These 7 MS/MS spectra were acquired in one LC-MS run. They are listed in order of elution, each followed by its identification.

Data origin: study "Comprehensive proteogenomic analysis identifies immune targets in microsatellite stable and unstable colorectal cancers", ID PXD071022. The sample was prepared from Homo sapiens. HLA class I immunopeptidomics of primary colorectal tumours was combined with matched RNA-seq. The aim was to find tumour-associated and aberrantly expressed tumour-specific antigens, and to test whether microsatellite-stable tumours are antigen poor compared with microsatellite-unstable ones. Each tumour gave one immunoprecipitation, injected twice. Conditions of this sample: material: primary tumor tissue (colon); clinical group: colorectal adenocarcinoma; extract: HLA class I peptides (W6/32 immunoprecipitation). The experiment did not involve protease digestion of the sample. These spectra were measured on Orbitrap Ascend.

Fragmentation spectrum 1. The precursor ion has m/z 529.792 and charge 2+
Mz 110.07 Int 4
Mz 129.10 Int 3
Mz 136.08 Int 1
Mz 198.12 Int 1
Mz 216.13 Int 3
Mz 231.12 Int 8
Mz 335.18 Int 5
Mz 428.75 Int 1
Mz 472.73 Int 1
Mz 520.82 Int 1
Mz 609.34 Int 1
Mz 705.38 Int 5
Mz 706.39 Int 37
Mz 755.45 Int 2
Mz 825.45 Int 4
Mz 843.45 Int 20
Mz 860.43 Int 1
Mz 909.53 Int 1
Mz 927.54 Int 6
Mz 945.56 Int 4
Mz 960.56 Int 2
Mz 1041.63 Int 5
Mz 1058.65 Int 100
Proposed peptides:
#1 SKHPAVRTY (prob. 0.90)
Mods: none
Chemical formula: C47H75N15O13
Fragment annotation:
Mz 110.07 Int 4 = immonium H
Mz 129.10 Int 3 = ?
Mz 136.08 Int 1 = immonium Y
Mz 198.12 Int 1 = b2-H2O+
Mz 216.13 Int 3 = b2+
Mz 231.12 Int 8 = ?
Mz 335.18 Int 5 = b3-H2O+
Mz 428.75 Int 1 = ?
Mz 472.73 Int 1 = ?
Mz 520.82 Int 1 = ?
Mz 609.34 Int 1 = y5+
Mz 705.38 Int 5 = ?
Mz 706.39 Int 37 = y6+
Mz 755.45 Int 2 = ?
Mz 825.45 Int 4 = y7-H2O+
Mz 843.45 Int 20 = y7+
Mz 860.43 Int 1 = ?
Mz 909.53 Int 1 = ?
Mz 927.54 Int 6 = ?
Mz 945.56 Int 4 = ?
Mz 960.56 Int 2 = ?
Mz 1041.63 Int 5 = ?
Mz 1058.65 Int 100 = ?

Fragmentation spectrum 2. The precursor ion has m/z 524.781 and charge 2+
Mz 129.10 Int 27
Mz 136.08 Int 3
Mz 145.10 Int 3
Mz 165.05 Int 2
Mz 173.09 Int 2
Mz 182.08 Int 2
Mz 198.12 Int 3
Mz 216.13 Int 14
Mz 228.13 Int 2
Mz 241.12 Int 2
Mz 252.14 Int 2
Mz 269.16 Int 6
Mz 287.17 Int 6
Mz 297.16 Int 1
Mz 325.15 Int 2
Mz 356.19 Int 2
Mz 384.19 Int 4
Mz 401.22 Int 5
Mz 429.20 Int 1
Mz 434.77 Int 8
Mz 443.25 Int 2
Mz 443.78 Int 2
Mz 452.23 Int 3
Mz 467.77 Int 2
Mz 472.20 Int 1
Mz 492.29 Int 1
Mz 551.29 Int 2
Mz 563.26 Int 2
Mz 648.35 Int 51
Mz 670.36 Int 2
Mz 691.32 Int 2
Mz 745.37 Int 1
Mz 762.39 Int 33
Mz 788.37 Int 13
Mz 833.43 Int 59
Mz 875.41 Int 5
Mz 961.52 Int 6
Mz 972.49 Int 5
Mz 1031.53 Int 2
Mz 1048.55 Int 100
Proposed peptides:
#1 SKANPVNRY (prob. 0.99)
Mods: none
Chemical formula: C45H73N15O14
Fragment annotation:
Mz 129.10 Int 27 = ?
Mz 136.08 Int 3 = immonium Y
Mz 145.10 Int 3 = ?
Mz 165.05 Int 2 = ?
Mz 173.09 Int 2 = ?
Mz 182.08 Int 2 = y1+
Mz 198.12 Int 3 = b2-H2O+
Mz 216.13 Int 14 = b2+
Mz 228.13 Int 2 = ?
Mz 241.12 Int 2 = b5-NH3++
Mz 252.14 Int 2 = ?
Mz 269.16 Int 6 = b3-H2O+
Mz 287.17 Int 6 = b3+
Mz 297.16 Int 1 = ?
Mz 325.15 Int 2 = ?
Mz 356.19 Int 2 = b7++
Mz 384.19 Int 4 = b4-NH3+
Mz 401.22 Int 5 = b4+
Mz 429.20 Int 1 = ?
Mz 434.77 Int 8 = ?
Mz 443.25 Int 2 = ?
Mz 443.78 Int 2 = ?
Mz 452.23 Int 3 = y3+
Mz 467.77 Int 2 = ?
Mz 472.20 Int 1 = ?
Mz 492.29 Int 1 = ?
Mz 551.29 Int 2 = y4+
Mz 563.26 Int 2 = ?
Mz 648.35 Int 51 = y5+
Mz 670.36 Int 2 = ?
Mz 691.32 Int 2 = ?
Mz 745.37 Int 1 = ?
Mz 762.39 Int 33 = y6+
Mz 788.37 Int 13 = ?
Mz 833.43 Int 59 = y7+
Mz 875.41 Int 5 = ?
Mz 961.52 Int 6 = y8+
Mz 972.49 Int 5 = ?
Mz 1031.53 Int 2 = ?
Mz 1048.55 Int 100 = prec+

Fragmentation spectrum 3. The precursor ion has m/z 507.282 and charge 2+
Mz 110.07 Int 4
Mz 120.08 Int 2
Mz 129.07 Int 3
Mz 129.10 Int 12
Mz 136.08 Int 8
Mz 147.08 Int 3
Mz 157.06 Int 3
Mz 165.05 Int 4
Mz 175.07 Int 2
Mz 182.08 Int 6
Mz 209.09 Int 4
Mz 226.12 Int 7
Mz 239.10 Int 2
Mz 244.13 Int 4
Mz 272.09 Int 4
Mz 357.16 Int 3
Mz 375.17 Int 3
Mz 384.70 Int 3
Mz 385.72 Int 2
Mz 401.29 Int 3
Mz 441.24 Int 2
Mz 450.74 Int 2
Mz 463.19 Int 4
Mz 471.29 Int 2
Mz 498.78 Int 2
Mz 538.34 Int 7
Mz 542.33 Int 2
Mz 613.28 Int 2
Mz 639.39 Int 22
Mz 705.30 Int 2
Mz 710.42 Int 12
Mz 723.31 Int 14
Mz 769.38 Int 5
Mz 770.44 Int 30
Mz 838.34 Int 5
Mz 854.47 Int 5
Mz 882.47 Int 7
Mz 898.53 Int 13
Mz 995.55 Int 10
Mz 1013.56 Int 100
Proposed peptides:
#1 DKMTHRIL (prob. 0.99)
Mods: none
Chemical formula: C43H76N14O12S
Fragment annotation:
Mz 110.07 Int 4 = immonium H
Mz 120.08 Int 2 = ?
Mz 129.07 Int 3 = ?
Mz 129.10 Int 12 = ?
Mz 136.08 Int 8 = ?
Mz 147.08 Int 3 = ?
Mz 157.06 Int 3 = ?
Mz 165.05 Int 4 = ?
Mz 175.07 Int 2 = ?
Mz 182.08 Int 6 = ?
Mz 209.09 Int 4 = ?
Mz 226.12 Int 7 = b2-H2O+
Mz 239.10 Int 2 = ?
Mz 244.13 Int 4 = b2+
Mz 272.09 Int 4 = ?
Mz 357.16 Int 3 = b3-H2O+
Mz 375.17 Int 3 = b3+
Mz 384.70 Int 3 = ?
Mz 385.72 Int 2 = y6++
Mz 401.29 Int 3 = y3+
Mz 441.24 Int 2 = ?
Mz 450.74 Int 2 = ?
Mz 463.19 Int 4 = ?
Mz 471.29 Int 2 = ?
Mz 498.78 Int 2 = ?
Mz 538.34 Int 7 = y4+
Mz 542.33 Int 2 = ?
Mz 613.28 Int 2 = b5+
Mz 639.39 Int 22 = y5+
Mz 705.30 Int 2 = ?
Mz 710.42 Int 12 = ?
Mz 723.31 Int 14 = ?
Mz 769.38 Int 5 = b6+
Mz 770.44 Int 30 = y6+
Mz 838.34 Int 5 = ?
Mz 854.47 Int 5 = ?
Mz 882.47 Int 7 = ?
Mz 898.53 Int 13 = y7+
Mz 995.55 Int 10 = ?
Mz 1013.56 Int 100 = prec+

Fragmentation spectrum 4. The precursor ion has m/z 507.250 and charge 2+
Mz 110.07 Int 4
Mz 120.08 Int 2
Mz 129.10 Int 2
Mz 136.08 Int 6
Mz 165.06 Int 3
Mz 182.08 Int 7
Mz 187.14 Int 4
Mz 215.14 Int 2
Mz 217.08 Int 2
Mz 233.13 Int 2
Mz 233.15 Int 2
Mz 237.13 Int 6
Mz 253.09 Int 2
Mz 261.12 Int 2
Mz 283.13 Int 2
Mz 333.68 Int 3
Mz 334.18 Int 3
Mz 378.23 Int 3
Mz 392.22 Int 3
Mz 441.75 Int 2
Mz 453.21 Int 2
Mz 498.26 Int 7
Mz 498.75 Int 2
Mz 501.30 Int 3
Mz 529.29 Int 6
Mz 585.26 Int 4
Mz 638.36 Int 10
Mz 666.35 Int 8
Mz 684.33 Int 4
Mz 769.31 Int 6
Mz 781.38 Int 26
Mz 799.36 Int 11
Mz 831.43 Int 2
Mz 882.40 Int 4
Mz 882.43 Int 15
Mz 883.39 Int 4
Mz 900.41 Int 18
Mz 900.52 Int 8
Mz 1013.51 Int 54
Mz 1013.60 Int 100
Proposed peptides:
#1 ITDVHSNDL (prob. 0.99)
Mods: none
Chemical formula: C42H68N12O17
Fragment annotation:
Mz 110.07 Int 4 = immonium H
Mz 120.08 Int 2 = ?
Mz 129.10 Int 2 = ?
Mz 136.08 Int 6 = ?
Mz 165.06 Int 3 = ?
Mz 182.08 Int 7 = ?
Mz 187.14 Int 4 = a2+
Mz 215.14 Int 2 = b2+
Mz 217.08 Int 2 = ?
Mz 233.13 Int 2 = ?
Mz 233.15 Int 2 = ?
Mz 237.13 Int 6 = ?
Mz 253.09 Int 2 = ?
Mz 261.12 Int 2 = ?
Mz 283.13 Int 2 = ?
Mz 333.68 Int 3 = ?
Mz 334.18 Int 3 = ?
Mz 378.23 Int 3 = ?
Mz 392.22 Int 3 = ?
Mz 441.75 Int 2 = ?
Mz 453.21 Int 2 = ?
Mz 498.26 Int 7 = ?
Mz 498.75 Int 2 = ?
Mz 501.30 Int 3 = ?
Mz 529.29 Int 6 = ?
Mz 585.26 Int 4 = y5+
Mz 638.36 Int 10 = ?
Mz 666.35 Int 8 = ?
Mz 684.33 Int 4 = y6+
Mz 769.31 Int 6 = ?
Mz 781.38 Int 26 = ?
Mz 799.36 Int 11 = y7+
Mz 831.43 Int 2 = ?
Mz 882.40 Int 4 = b8+
Mz 882.43 Int 15 = ?
Mz 883.39 Int 4 = y8-NH3+
Mz 900.41 Int 18 = y8+
Mz 900.52 Int 8 = ?
Mz 1013.51 Int 54 = ?
Mz 1013.60 Int 100 = ?

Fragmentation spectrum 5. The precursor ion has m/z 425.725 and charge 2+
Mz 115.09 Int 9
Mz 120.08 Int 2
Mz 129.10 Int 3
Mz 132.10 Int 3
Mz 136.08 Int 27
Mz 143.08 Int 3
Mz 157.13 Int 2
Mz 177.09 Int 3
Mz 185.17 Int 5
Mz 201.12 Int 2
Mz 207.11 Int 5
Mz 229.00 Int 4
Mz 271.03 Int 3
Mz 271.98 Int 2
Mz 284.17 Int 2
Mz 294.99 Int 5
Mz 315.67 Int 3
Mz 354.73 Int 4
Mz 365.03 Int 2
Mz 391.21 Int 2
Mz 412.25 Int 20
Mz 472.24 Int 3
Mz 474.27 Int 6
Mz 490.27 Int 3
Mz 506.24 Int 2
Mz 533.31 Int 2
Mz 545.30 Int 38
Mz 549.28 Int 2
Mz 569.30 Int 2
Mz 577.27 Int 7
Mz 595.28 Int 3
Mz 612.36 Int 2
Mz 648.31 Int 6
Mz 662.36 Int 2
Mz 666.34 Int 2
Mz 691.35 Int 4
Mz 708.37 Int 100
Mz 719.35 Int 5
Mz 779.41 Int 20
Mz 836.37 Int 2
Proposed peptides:
#1 AAYARDAL (prob. 0.99)
Mods: none
Chemical formula: C37H59N11O12
Fragment annotation:
Mz 115.09 Int 9 = a2+
Mz 120.08 Int 2 = ?
Mz 129.10 Int 3 = ?
Mz 132.10 Int 3 = y1+
Mz 136.08 Int 27 = immonium Y
Mz 143.08 Int 3 = b2+
Mz 157.13 Int 2 = ?
Mz 177.09 Int 3 = ?
Mz 185.17 Int 5 = ?
Mz 201.12 Int 2 = ?
Mz 207.11 Int 5 = ?
Mz 229.00 Int 4 = ?
Mz 271.03 Int 3 = ?
Mz 271.98 Int 2 = ?
Mz 284.17 Int 2 = ?
Mz 294.99 Int 5 = ?
Mz 315.67 Int 3 = ?
Mz 354.73 Int 4 = ?
Mz 365.03 Int 2 = ?
Mz 391.21 Int 2 = int. YAR
Mz 412.25 Int 20 = ?
Mz 472.24 Int 3 = ?
Mz 474.27 Int 6 = y4+
Mz 490.27 Int 3 = ?
Mz 506.24 Int 2 = int. YARD
Mz 533.31 Int 2 = ?
Mz 545.30 Int 38 = y5+
Mz 549.28 Int 2 = ?
Mz 569.30 Int 2 = ?
Mz 577.27 Int 7 = ?
Mz 595.28 Int 3 = ?
Mz 612.36 Int 2 = ?
Mz 648.31 Int 6 = b6+
Mz 662.36 Int 2 = ?
Mz 666.34 Int 2 = ?
Mz 691.35 Int 4 = a7+
Mz 708.37 Int 100 = y6+
Mz 719.35 Int 5 = b7+
Mz 779.41 Int 20 = y7+
Mz 836.37 Int 2 = ?

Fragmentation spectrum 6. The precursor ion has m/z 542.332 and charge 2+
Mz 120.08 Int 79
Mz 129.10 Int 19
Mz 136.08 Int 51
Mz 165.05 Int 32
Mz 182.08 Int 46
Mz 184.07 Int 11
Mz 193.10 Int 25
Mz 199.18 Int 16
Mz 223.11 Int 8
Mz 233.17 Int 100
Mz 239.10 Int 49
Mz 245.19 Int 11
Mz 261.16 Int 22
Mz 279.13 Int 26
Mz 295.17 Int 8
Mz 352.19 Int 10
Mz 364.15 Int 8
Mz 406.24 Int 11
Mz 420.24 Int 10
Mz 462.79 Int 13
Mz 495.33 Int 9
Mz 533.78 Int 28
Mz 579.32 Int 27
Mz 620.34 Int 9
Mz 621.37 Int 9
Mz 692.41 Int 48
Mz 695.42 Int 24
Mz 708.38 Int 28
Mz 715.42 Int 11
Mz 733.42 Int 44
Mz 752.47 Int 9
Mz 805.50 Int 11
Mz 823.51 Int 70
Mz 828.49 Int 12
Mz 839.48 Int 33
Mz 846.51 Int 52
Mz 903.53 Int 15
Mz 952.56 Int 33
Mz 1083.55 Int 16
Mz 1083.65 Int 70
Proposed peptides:
#1 FLAEKHLLL (prob. 0.99)
Mods: none
Chemical formula: C53H86N12O12
Fragment annotation:
Mz 120.08 Int 79 = immonium F
Mz 129.10 Int 19 = ?
Mz 136.08 Int 51 = ?
Mz 165.05 Int 32 = ?
Mz 182.08 Int 46 = ?
Mz 184.07 Int 11 = ?
Mz 193.10 Int 25 = ?
Mz 199.18 Int 16 = ?
Mz 223.11 Int 8 = ?
Mz 233.17 Int 100 = a2+
Mz 239.10 Int 49 = ?
Mz 245.19 Int 11 = y2+
Mz 261.16 Int 22 = b2+
Mz 279.13 Int 26 = ?
Mz 295.17 Int 8 = ?
Mz 352.19 Int 10 = ?
Mz 364.15 Int 8 = ?
Mz 406.24 Int 11 = ?
Mz 420.24 Int 10 = b7++
Mz 462.79 Int 13 = ?
Mz 495.33 Int 9 = y4+
Mz 533.78 Int 28 = ?
Mz 579.32 Int 27 = ?
Mz 620.34 Int 9 = ?
Mz 621.37 Int 9 = ?
Mz 692.41 Int 48 = ?
Mz 695.42 Int 24 = ?
Mz 708.38 Int 28 = b6-H2O+
Mz 715.42 Int 11 = ?
Mz 733.42 Int 44 = ?
Mz 752.47 Int 9 = y6+
Mz 805.50 Int 11 = y7-H2O+
Mz 823.51 Int 70 = y7+
Mz 828.49 Int 12 = ?
Mz 839.48 Int 33 = b7+
Mz 846.51 Int 52 = ?
Mz 903.53 Int 15 = ?
Mz 952.56 Int 33 = b8+
Mz 1083.55 Int 16 = ?
Mz 1083.65 Int 70 = prec+

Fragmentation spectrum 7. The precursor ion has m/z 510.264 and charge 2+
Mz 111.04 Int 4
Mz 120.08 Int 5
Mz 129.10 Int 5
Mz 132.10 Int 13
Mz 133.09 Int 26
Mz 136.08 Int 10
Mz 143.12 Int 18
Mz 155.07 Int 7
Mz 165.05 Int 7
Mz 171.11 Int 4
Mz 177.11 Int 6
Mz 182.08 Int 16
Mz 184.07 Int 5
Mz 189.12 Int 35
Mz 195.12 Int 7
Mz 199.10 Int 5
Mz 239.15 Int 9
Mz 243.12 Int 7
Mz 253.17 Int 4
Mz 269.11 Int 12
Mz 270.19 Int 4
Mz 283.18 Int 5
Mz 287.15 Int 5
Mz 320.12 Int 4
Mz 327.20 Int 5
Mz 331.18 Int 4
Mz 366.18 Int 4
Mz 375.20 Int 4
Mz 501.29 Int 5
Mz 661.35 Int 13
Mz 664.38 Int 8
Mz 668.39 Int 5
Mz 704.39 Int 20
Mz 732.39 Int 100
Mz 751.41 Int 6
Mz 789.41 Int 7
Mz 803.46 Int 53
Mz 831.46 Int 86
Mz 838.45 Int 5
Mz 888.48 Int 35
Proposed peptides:
#1 GKAFFLSSY (prob. 0.90)
Mods: none
Chemical formula: C50H70N10O13
Fragment annotation:
Mz 111.04 Int 4 = ?
Mz 120.08 Int 5 = immonium F
Mz 129.10 Int 5 = ?
Mz 132.10 Int 13 = ?
Mz 133.09 Int 26 = ?
Mz 136.08 Int 10 = immonium Y
Mz 143.12 Int 18 = ?
Mz 155.07 Int 7 = ?
Mz 165.05 Int 7 = ?
Mz 171.11 Int 4 = ?
Mz 177.11 Int 6 = ?
Mz 182.08 Int 16 = y1+
Mz 184.07 Int 5 = ?
Mz 189.12 Int 35 = ?
Mz 195.12 Int 7 = ?
Mz 199.10 Int 5 = ?
Mz 239.15 Int 9 = b3-H2O+
Mz 243.12 Int 7 = ?
Mz 253.17 Int 4 = ?
Mz 269.11 Int 12 = y2+
Mz 270.19 Int 4 = ?
Mz 283.18 Int 5 = ?
Mz 287.15 Int 5 = ?
Mz 320.12 Int 4 = ?
Mz 327.20 Int 5 = ?
Mz 331.18 Int 4 = ?
Mz 366.18 Int 4 = ?
Mz 375.20 Int 4 = ?
Mz 501.29 Int 5 = ?
Mz 661.35 Int 13 = ?
Mz 664.38 Int 8 = b6+
Mz 668.39 Int 5 = ?
Mz 704.39 Int 20 = ?
Mz 732.39 Int 100 = ?
Mz 751.41 Int 6 = b7+
Mz 789.41 Int 7 = ?
Mz 803.46 Int 53 = ?
Mz 831.46 Int 86 = ?
Mz 838.45 Int 5 = b8+
Mz 888.48 Int 35 = ?
Probably co-isolated: LRYPMAVGL (2+, m/z 510.29): 132.10 y1+; 189.12 y2+; 270.19 b2+; 661.35 b5+; 732.39 b6+; 831.46 b7+; 888.48 b8+